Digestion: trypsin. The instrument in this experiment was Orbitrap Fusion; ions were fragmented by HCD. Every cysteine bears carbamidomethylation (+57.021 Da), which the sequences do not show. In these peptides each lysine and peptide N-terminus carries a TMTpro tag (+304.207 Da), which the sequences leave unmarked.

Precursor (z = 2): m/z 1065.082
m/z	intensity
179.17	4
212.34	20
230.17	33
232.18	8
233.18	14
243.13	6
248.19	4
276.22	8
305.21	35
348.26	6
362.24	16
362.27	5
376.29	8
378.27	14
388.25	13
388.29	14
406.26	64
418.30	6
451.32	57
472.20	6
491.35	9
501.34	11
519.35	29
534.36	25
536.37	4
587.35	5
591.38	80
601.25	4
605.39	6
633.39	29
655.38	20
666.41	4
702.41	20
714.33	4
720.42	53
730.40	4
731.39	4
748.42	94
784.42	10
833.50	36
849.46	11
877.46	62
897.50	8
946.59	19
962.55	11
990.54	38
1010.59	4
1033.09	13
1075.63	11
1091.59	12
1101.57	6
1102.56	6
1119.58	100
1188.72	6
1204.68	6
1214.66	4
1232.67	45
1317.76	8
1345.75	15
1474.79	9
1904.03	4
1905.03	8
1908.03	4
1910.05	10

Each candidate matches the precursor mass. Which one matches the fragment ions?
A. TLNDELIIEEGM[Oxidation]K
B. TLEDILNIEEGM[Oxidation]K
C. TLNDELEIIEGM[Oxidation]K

C, TLNDELEIIEGM[Oxidation]K. Count the b and y ions that match: 11 for A, 7 for B and 15 for C.

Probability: 99%
Interpreted peaks: internal EL (243.13); tag ion (305.21); a1+ (378.27); b1+ (406.26); y1+ (451.32); internal LNDE (472.20); a2+ (491.35); b2-H2O+ (501.34); b2+ (519.35); y2-CH4SO+ (534.36); y3-CH4SO+ (591.38); a3+ (605.39); b3+ (633.39); y3+ (655.38); a4+ (720.42); b4-H2O+ (730.40); b4-NH3+ (731.39); b4+ (748.42); y4+ (784.42); y5-CH4SO+ (833.50); a5+ (849.46); b5+ (877.46); y5+ (897.50); y6-CH4SO+ (946.59); a6+ (962.55); b6+ (990.54); y6+ (1010.59); parent-CH4SO++ (1033.09); y7-CH4SO+ (1075.63); a7+ (1091.59); b7-H2O+ (1101.57); b7-NH3+ (1102.56); b7+ (1119.58); y8-CH4SO+ (1188.72); a8+ (1204.68); b8-H2O+ (1214.66); b8+ (1232.67); a9+ (1317.76); b9+ (1345.75); b10+ (1474.79)